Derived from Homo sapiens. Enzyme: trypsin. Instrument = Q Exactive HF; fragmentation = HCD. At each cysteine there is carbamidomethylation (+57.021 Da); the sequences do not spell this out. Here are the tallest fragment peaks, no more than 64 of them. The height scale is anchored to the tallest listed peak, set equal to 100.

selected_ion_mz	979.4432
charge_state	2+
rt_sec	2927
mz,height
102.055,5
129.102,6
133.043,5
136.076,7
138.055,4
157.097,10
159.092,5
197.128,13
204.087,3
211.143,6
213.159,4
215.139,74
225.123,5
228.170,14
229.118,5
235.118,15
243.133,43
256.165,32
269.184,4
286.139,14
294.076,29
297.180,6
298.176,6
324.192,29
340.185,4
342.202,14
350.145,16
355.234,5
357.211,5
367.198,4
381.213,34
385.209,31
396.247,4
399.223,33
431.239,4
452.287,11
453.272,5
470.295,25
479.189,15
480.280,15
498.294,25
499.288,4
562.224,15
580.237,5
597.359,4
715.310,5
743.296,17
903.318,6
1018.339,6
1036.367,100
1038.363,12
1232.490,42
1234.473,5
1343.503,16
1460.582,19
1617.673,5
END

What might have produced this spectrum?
{"EIVGVVEPVPHDETYCD": "99%"}

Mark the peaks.
ion	m/z
y2	294.076
y8	1036.367
y10	1232.490
y12	1460.582
b2	243.133
b3	342.202
b4	399.223
b5	498.294
b6	597.359
y11-H2O	1343.503
b2-H2O	225.123
b3-H2O	324.192
b4-H2O	381.213
b5-H2O	480.280
a1	102.055
a2	215.139
a5	470.295
int(VG-CO)	129.102
int(VG)	157.097
int(PV)	197.128
int(IV)	213.159
int(VE)	229.118
int(PH)	235.118
int(VGV)	256.165
int(PHD)	350.145
int(VGVV)	355.234
int(GVVE)	385.209
int(PVPH)	431.239
int(PHDE)	479.189
int(PHDET)	580.237
int(PHDETY)	743.296
imm(C(cam))	133.043
imm(Y)	136.076

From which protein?
Angiotensin-converting enzyme 2 (ACE2, Q9BYF1), residues 483 to 499.

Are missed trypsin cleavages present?
It has none.

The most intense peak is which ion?
m/z 1036.367 is labelled y8, which refers to the last 8 residues (PHDETYCD), charge 1+.